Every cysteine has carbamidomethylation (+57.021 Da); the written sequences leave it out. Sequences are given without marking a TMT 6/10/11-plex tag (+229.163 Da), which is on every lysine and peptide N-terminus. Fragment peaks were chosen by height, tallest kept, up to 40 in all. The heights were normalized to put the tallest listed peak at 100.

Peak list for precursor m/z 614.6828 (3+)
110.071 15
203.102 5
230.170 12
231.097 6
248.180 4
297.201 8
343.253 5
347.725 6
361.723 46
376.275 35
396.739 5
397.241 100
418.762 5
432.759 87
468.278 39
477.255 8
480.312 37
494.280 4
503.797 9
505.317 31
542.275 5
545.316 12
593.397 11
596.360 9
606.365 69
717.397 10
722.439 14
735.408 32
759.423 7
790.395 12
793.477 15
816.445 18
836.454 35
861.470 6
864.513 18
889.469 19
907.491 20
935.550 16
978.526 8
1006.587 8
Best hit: IHIEAAAATETEK
Estimated probability: 99%
Alternatives: -
Formula: C75[13C]8H138N18[15N]2O26 | Calculated mass: 1841.0300 Da | Precursor mass error: -1.9 ppm | Backbone bonds with an ion: 12 of 12 | Protein: Altered inheritance of mitochondria protein 24, mitochondrial (CTHT_0050020, G0SBE8) | Taxon: Chaetomium thermophilum | Precursor neutral mass: 1841.027 Da | Residues whose order the peaks leave open: none
Ions assigned:
376.275 → y1
505.317 → y2
606.365 → y3
735.408 → y4
836.454 → y5
907.491 → y6
978.526 → y7
343.253 → b1
480.312 → b2
593.397 → b3
297.201 → b3++
722.439 → b4
361.723 → b4++
793.477 → b5
397.241 → b5++
864.513 → b6
432.759 → b6++
935.550 → b7
468.278 → b7++
1006.587 → b8
503.797 → b8++
717.397 → y4-H2O
545.316 → b9-H2O++
203.102 → internal TE-CO
231.097 → internal TE
110.071 → immonium H
230.170 → tag ion

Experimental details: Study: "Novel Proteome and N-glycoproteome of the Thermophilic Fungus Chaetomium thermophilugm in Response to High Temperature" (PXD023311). Sample source (organism): Thermochaetoides thermophila. Conditions of this sample: strain: CGMCC 3.17990; material: mycelium; medium: CCM medium; time: 3 days growth; temperature: 30, 50 and 55 °C mixed in one TMT set; fraction: 9. Digestion: trypsin. Spectra were acquired by HCD fragmentation; the instrument was Q Exactive Plus.